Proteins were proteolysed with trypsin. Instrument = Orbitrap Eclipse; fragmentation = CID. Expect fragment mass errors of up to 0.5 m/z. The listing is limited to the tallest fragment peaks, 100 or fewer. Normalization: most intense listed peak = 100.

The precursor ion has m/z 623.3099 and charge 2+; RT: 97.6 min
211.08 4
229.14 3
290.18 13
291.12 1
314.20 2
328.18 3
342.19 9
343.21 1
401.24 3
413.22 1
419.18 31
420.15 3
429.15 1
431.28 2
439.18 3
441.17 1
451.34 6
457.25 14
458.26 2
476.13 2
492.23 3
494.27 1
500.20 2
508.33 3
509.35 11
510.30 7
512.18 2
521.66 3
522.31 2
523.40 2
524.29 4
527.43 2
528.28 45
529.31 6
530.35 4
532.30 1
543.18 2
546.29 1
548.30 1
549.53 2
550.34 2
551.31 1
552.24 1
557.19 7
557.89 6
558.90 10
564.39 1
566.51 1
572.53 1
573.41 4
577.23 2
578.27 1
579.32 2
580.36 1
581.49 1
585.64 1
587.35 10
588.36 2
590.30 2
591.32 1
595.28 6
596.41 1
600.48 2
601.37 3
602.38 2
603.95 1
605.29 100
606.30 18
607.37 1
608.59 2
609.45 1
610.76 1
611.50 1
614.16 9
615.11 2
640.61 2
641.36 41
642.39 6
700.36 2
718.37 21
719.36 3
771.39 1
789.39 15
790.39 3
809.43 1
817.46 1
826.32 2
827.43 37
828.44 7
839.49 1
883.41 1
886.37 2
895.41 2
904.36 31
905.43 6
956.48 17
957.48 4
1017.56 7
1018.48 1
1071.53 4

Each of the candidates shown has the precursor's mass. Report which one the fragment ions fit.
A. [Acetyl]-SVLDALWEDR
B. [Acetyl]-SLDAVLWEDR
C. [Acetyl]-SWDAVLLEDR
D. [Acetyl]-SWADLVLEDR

It's A: [Acetyl]-SVLDALWEDR. b and y ions matched: 17 for A, 12 for B, 9 for C and 8 for D.

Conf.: 99%
Peaks accounted for: y2 at 290.18, y3 at 419.18, y4 at 605.29, y5 at 718.37, y6 at 789.39, y7 at 904.36, y8 at 1017.56, y8^2 at 509.35, y9^2 at 558.90, b2 at 229.14, b3 at 342.19, b4 at 457.25, b5 at 528.28, b6 at 641.36, b7 at 827.43, b8 at 956.48, b9 at 1071.53, y3-H2O at 401.24, y4-H2O at 587.35, y7-H2O at 886.37, b2-H2O at 211.08, b4-H2O at 439.18, a3 at 314.20, precursor-H2O^2 at 614.16, y3+i at 420.15, b4+i at 458.26, b5+i at 529.31, y4-H2O+i at 588.36, y4+i at 606.30, b6+i at 642.39, y5+i at 719.36, y6+i at 790.39, b7+i at 828.44, y7+i at 905.43, b8+i at 957.48, y8+i at 1018.48